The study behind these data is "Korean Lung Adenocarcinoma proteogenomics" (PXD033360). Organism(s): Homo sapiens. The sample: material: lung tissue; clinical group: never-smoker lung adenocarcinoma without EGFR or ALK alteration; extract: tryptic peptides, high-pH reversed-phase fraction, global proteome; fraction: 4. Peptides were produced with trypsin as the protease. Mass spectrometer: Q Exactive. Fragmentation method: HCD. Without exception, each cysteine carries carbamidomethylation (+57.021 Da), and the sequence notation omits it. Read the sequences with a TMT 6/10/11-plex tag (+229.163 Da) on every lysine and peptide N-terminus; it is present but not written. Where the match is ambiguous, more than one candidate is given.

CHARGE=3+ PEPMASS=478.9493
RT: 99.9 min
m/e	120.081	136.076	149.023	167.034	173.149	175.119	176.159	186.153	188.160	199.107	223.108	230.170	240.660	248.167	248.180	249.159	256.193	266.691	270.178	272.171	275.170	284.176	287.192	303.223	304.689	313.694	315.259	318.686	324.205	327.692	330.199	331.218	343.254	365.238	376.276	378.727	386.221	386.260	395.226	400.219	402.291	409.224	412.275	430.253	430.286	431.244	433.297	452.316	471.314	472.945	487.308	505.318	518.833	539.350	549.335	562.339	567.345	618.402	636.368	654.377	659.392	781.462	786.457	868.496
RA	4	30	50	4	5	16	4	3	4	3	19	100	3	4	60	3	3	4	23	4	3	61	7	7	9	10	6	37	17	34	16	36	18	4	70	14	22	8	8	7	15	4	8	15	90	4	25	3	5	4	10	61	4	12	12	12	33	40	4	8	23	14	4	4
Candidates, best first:
1. TVHSYLEK, 0.99
Modifications: only the fixed ones | Calculated monoisotopic mass: 1433.8284 Da | Precursor error: -1.6 ppm | Matched intensity: 61% | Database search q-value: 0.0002 | Protein: Cohesin subunit SA-1 (STAG1, Q8WVM7) | Protein positions: 1021-1028 | Species: Homo sapiens | Stretches of unproven order: none
Peaks accounted for:
376.276,y1
505.318,y2
618.402,y3
781.462,y4
868.496,y5
331.218,b1
430.286,b2
567.345,b3
284.176,b3(2+)
654.377,b4
327.692,b4(2+)
409.224,b5(2+)
487.308,y2-H2O
412.275,b2-H2O
549.335,b3-H2O
275.170,b3-H2O(2+)
636.368,b4-H2O
318.686,b4-H2O(2+)
400.219,b5-H2O(2+)
303.223,a1
402.291,a2
539.350,a3
472.945,precursor-H2O(3+)
136.076,immonium Y
230.170,whole tag